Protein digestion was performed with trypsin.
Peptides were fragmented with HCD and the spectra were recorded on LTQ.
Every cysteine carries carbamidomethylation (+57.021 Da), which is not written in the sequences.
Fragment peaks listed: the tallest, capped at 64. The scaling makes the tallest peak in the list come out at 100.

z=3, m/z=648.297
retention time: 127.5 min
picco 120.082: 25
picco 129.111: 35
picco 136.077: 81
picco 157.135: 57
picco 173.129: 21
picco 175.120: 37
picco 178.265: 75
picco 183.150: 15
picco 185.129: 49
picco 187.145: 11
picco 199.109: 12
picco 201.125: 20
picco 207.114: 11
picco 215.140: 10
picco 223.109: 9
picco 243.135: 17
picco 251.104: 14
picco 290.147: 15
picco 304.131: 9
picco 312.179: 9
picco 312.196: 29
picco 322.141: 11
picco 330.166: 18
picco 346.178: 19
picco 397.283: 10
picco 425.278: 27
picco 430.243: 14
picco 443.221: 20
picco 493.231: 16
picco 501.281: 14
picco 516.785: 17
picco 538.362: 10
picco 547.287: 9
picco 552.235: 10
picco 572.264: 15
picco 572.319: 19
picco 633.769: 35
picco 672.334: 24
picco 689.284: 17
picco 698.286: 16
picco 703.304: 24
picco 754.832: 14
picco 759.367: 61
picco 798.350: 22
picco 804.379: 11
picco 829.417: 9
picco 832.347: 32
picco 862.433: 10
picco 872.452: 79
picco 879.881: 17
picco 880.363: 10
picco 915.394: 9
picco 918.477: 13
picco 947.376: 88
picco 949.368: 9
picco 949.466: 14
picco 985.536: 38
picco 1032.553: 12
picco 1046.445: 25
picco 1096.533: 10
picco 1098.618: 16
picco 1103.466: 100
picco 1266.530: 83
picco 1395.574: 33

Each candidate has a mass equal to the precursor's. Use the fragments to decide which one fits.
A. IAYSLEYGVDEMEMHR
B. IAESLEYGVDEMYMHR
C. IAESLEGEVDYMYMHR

Option A: IAYSLEYGVDEMEMHR.

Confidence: 0.99
Peaks accounted for:
175.120 y1
312.179 y2
443.221 y3
572.264 y4
703.304 y5
832.347 y6
947.376 y7
1046.445 y8
1103.466 y9
552.235 y9^2
1266.530 y10
633.769 y10^2
1395.574 y11
698.286 y11^2
754.832 y12^2
798.350 y13^2
879.881 y14^2
915.394 y15^2
185.129 b2
689.284 y11-H2O^2
157.135 a2
173.129 internal SL-CO
201.125 internal SL
215.140 internal LE-CO
223.109 internal YS-CO
243.135 internal LE
251.104 internal YS
304.131 internal AYS-H2O
322.141 internal AYS
330.166 internal SLE
493.231 internal YSLE
136.077 imm. Y